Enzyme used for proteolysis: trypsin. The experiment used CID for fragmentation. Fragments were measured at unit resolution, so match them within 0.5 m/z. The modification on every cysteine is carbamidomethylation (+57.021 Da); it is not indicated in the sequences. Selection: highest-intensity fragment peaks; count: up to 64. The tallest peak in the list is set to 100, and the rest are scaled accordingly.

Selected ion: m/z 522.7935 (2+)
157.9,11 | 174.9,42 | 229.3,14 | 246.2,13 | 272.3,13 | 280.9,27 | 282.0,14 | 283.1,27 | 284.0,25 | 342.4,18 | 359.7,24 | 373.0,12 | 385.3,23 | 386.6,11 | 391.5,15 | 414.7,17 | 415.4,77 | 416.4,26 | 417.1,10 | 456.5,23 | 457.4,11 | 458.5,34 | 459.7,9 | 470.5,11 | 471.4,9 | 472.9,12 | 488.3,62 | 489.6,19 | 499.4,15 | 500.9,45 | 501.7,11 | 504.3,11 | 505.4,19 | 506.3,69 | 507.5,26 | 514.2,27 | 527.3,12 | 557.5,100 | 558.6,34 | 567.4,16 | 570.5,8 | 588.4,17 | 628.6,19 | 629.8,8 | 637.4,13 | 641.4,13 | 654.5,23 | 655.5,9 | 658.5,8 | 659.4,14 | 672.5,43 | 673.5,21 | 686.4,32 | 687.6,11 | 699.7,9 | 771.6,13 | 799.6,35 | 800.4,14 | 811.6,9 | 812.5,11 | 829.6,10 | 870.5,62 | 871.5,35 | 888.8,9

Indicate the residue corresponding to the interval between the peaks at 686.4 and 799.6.
Spacing 113.2 -> leucine or isoleucine (L/I), residue mass 113.1.

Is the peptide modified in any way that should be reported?
None to report.

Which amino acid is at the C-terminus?
Arginine (R).

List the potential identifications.
TDRDVVLAR 0.99

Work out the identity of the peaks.
246.2 (y2); 458.5 (y4); 557.5 (y5); 672.5 (y6); 488.3 (b4); 686.4 (b6); 799.6 (b7); 870.5 (b8); 229.3 (y2-NH3); 654.5 (y6-H2O); 811.6 (y7-NH3); 658.5 (a6); 459.7 (y4+i); 558.6 (y5+i); 673.5 (y6+i); 800.4 (b7+i); 871.5 (b8+i)

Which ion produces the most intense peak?
m/z: 557.5 | Ion: y5 | Description: the last 5 residues (VVLAR), charge 1+